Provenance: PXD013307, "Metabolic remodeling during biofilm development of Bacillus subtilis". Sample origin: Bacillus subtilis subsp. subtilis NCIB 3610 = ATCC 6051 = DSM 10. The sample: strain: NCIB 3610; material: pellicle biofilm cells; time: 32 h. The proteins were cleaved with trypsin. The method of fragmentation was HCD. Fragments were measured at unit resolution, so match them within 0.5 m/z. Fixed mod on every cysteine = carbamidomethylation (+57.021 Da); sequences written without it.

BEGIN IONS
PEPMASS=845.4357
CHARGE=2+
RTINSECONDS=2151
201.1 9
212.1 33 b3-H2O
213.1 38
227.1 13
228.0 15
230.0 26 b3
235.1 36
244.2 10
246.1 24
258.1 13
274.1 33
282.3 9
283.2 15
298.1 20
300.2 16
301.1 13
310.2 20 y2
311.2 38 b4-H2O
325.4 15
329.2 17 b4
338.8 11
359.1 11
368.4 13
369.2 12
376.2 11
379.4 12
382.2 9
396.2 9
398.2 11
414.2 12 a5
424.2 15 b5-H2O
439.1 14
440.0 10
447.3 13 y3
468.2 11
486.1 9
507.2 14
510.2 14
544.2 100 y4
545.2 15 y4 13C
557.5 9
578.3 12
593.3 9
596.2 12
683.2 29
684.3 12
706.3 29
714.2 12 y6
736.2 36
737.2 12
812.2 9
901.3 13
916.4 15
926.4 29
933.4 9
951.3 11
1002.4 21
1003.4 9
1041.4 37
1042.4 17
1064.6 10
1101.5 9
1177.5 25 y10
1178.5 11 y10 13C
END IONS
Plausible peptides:
- GATVLAGYQDGIPHYK | fairly confident, 90%
Error: +2.7 ppm
Share of listed intensity explained: 30%
Bonds covered: 7 of 15
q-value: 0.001
Stretches of unproven order: G1-T3, L5-A6, G7-D10, G11-I12, Y15-K16